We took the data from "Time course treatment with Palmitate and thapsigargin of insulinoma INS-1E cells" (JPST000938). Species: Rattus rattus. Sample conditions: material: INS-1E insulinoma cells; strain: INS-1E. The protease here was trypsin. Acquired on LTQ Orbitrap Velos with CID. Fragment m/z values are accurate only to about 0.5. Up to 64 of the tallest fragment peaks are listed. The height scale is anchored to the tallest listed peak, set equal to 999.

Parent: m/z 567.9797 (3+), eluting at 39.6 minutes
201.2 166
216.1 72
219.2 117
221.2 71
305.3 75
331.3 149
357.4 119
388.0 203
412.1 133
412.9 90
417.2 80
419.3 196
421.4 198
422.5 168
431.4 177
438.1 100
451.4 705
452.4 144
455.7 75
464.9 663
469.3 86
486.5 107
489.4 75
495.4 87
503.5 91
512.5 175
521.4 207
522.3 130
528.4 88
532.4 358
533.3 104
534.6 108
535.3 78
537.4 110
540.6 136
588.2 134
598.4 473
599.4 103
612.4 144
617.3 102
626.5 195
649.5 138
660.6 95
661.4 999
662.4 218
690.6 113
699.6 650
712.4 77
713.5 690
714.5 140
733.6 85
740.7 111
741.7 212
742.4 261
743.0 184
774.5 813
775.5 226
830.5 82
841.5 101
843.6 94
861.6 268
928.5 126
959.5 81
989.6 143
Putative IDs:
1. [+304.2054]-NLELSQDM[+15.9949]K[+304.2054] (confidence 0.99)
Elemental formula: C58[13C]14H124N18[15N]2O24S
Calculated monoisotopic mass: 1700.9228 Da
Precursor error: -3.3 ppm
Backbone bonds with an ion: 8 of 8
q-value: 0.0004
Precursor neutral mass: 1700.917 Da
Residues whose order the peaks leave open: none
Assignments: 357.4 -> y3²⁺; 388.0 -> b4²⁺; 419.3 -> b1; 421.4 -> y4²⁺; 431.4 -> b5²⁺; 451.4 -> y1; 452.4 -> y1 13C; 455.7 -> y5-H2O²⁺; 464.9 -> y5²⁺; 486.5 -> b6-H2O²⁺; 495.4 -> b6²⁺; 521.4 -> y6²⁺; 532.4 -> b2; 533.3 -> b2 13C; 598.4 -> y2; 599.4 -> y2 13C; 626.5 -> b8²⁺; 661.4 -> b3; 662.4 -> b3 13C; 713.5 -> y3; 714.5 -> y3 13C; 774.5 -> b4; 775.5 -> b4 13C; 841.5 -> y4; 843.6 -> b5-H2O; 861.6 -> b5; 928.5 -> y5; 989.6 -> b6